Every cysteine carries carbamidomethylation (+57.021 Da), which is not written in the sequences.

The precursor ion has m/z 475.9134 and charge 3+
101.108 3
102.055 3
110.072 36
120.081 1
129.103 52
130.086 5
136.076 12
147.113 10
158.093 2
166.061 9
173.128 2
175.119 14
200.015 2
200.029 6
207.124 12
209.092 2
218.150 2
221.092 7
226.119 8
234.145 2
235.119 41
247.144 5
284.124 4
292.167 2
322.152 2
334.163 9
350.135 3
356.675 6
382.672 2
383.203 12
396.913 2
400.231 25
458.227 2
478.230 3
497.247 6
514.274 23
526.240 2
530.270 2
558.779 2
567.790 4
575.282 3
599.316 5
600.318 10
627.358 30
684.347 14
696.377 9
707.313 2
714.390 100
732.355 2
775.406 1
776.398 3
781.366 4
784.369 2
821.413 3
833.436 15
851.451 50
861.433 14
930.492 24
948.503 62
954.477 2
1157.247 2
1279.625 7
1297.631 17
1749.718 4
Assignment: KYGEPHSLNPQR
Certainty: 0.99
Mods: none; Chemical formula: C62H96N20O19; Theoretical neutral mass: 1424.7161 Da; Precursor mass error: +1.6 ppm; Matched intensity: 76%; Bonds covered: 9 of 11; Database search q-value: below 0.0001; Protein: Uncharacterized protein (FUT82_03980, A0A0B7GXF1); Residues: 135-146; Order not fixed by the main ion series: G3-E4, P10-Q11
Explained peaks:
101.108 3 a1
102.055 3 immonium E
110.072 36 immonium H
120.081 1 unknown
129.103 52 unknown
130.086 5 unknown
136.076 12 immonium Y
147.113 10 unknown
158.093 2 y1-NH3
166.061 9 unknown
173.128 2 unknown
175.119 14 y1
200.015 2 unknown
200.029 6 unknown
207.124 12 int PH-CO
209.092 2 unknown
218.150 2 unknown
221.092 7 int YG
226.119 8 int PQ
234.145 2 unknown
235.119 41 int PH
247.144 5 unknown
284.124 4 int GEP
292.167 2 b2
322.152 2 int PHS
334.163 9 unknown
350.135 3 int YGE
356.675 6 b6++
382.672 2 unknown
383.203 12 y3-NH3
396.913 2 unknown
400.231 25 y3
458.227 2 unknown
478.230 3 b4
497.247 6 y4-NH3
514.274 23 y4
526.240 2 unknown
530.270 2 y9-H2O++
558.779 2 y10-H2O++
567.790 4 y10++
575.282 3 b5
599.316 5 unknown
600.318 10 unknown
627.358 30 y5
684.347 14 unknown
696.377 9 y6-H2O
707.313 2 unknown
714.390 100 y6
732.355 2 unknown
775.406 1 unknown
776.398 3 unknown
781.366 4 b7-H2O
784.369 2 unknown
821.413 3 unknown
833.436 15 y7-H2O
851.451 50 y7
861.433 14 unknown
930.492 24 y8-H2O
948.503 62 y8
954.477 2 unknown
1157.247 2 unknown
1279.625 7 y11-H2O
1297.631 17 y11
1749.718 4 unknown

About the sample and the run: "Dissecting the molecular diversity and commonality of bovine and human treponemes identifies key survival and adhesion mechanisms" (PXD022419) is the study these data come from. Recorded for this sample: organism: Treponema phagedenis; material: cell pellet. Digest: trypsin. Acquisition was done on Q Exactive.